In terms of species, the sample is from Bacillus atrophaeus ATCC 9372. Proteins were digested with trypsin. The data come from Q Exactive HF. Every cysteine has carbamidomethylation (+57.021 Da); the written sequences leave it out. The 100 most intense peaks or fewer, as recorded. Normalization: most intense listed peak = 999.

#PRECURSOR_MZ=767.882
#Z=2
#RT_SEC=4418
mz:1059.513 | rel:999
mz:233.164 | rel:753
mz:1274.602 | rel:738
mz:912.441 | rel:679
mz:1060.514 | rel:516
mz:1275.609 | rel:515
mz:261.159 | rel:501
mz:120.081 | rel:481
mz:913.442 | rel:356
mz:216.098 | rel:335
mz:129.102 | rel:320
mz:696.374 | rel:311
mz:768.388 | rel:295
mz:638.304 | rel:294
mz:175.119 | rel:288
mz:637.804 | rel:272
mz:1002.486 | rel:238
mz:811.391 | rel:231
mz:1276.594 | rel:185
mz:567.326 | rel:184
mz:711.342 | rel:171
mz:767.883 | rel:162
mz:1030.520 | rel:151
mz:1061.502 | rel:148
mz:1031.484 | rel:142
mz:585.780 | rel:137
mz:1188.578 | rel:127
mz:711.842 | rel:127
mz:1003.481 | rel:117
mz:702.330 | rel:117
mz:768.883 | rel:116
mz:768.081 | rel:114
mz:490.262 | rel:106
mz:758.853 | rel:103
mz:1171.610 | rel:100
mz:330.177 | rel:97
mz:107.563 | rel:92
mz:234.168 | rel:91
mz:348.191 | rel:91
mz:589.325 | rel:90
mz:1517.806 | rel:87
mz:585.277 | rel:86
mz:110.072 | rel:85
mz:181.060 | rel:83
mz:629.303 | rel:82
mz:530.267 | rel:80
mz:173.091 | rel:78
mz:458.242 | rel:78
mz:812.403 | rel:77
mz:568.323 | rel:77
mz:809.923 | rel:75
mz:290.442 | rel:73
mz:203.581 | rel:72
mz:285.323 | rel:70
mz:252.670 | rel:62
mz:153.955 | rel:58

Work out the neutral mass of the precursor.
1533.749 Da, the result of (m/z minus 1.00728) times 2.

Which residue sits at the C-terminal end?
Arginine, written R.

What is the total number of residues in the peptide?
Length: 12 residues.

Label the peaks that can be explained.
immonium F: 120.08
y1: 175.12
internal SQ: 216.10
a2: 233.16
a2 M+1: 234.17
b2: 261.16
b3-H2O: 330.18
b3: 348.19
b4-H2O: 458.24
y8 2+: 530.27
y4: 567.33
y9-H2O 2+: 585.28
y9-NH3 2+: 585.78
y10 2+: 637.80
y10 2+ M+1: 638.30
y5: 696.37
y11-H2O 2+: 702.33
y11 2+: 711.34
y11 2+ M+1: 711.84
prec 2+: 767.88
prec 2+ M+1: 768.39
prec 2+ M+2: 768.88
y6: 811.39
y7: 912.44
y7 M+1: 913.44
y8: 1059.51
y8 M+1: 1060.51
y10: 1274.60
y10 M+1: 1275.61

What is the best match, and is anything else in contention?
LFSQFTDEYTKR, probability 99%

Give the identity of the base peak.
The peak at m/z 1059.513 is assigned to y8, which represents the last 8 residues (FTDEYTKR), charge 1+.

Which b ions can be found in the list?
b2 and b3.

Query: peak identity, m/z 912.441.
The signal at m/z 912.441 is annotated y7: the last 7 residues (TDEYTKR), charge 1+.